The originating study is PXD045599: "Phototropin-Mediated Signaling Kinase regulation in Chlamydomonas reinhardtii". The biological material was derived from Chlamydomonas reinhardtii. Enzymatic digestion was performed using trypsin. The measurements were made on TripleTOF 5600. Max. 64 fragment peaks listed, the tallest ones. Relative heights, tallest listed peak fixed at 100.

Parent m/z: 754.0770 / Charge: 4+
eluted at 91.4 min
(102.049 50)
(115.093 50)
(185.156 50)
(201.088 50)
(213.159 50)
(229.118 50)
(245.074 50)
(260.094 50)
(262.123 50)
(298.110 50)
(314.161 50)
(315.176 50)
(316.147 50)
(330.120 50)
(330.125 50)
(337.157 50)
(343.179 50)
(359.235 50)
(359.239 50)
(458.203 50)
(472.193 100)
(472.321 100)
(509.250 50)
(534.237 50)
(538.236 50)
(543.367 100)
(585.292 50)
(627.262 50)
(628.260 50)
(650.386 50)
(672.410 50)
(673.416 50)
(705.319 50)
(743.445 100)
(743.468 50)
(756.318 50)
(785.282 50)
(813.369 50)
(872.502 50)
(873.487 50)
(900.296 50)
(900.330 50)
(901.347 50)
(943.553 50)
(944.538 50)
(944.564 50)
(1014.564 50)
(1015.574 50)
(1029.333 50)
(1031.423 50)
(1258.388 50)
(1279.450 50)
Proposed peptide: RGEDS(+79.97)EEDEEDAEEAEVAAEAEALLAR, probable, 90%
Modifications: phosphorylation on S5; Bonds covered: 9 of 26; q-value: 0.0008; Protein: Uncharacterized protein (CHLRE_06g255950v5, A0A2K3DMD4); Organism: Chlamydomonas reinhardtii; Observed mass: 3012.279 Da; Order not fixed by the main ion series: R1-E3, S5-V17, L25-R27
Interpreted peaks: 315.18 a(3), 343.18 b(3), 359.24 y(3), 458.20 b(4), 472.32 y(4), 543.37 y(5), 672.41 y(6), 743.45 y(7), 872.50 y(8), 900.33 b(8)-98, 1014.56 y(10), 1015.57 y(10) 13C